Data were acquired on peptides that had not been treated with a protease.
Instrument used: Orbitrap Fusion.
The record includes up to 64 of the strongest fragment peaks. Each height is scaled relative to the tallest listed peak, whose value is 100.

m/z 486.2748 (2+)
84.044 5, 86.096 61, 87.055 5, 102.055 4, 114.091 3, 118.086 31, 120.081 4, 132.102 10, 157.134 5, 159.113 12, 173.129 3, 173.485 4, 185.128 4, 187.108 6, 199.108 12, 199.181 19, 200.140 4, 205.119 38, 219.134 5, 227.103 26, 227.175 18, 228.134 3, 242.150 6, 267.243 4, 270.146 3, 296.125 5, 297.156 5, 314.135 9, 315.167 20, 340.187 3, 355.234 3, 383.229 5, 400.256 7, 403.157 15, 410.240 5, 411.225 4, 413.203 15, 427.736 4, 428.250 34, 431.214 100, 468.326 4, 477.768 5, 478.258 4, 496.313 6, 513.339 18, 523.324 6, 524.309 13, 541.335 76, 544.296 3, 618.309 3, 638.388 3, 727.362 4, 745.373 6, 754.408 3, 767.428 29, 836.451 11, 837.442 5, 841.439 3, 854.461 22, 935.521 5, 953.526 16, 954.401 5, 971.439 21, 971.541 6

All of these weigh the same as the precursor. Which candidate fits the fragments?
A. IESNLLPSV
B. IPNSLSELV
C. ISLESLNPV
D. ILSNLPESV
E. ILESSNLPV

Answer: D
b and y ions matched to peaks: 4 for A, 2 for B, 2 for C, 11 for D and 4 for E.

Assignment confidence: 0.99
Fragment ions: y4 = 431.214, b5 = 541.335, imm L/I = 86.096, y2 = 205.119, b4 = 428.250, y1 = 118.086, b7 = 767.428, internal PE = 227.103, b8 = 854.461, internal LSN = 315.167, a2 = 199.181, b2 = 227.175, a5 = 513.339, y4-H2O = 413.203, b5-NH3 = 524.309, internal PE-CO = 199.108, b8-H2O = 836.451, internal PES = 314.135, a4 = 400.256, parent = 971.541, y2-H2O = 187.108, y7 = 745.373, b5-H2O = 523.324, imm N = 87.055, b4-H2O = 410.240, b8-NH3 = 837.442, internal LSN-H2O = 297.156, internal PES-H2O = 296.125, imm E-H2O = 84.044, b4-NH3 = 411.225, y7-H2O = 727.362, imm E = 102.055, internal NL-CO = 200.140, y5 = 544.296, internal LPE = 340.187, internal NL = 228.134, b6 = 638.388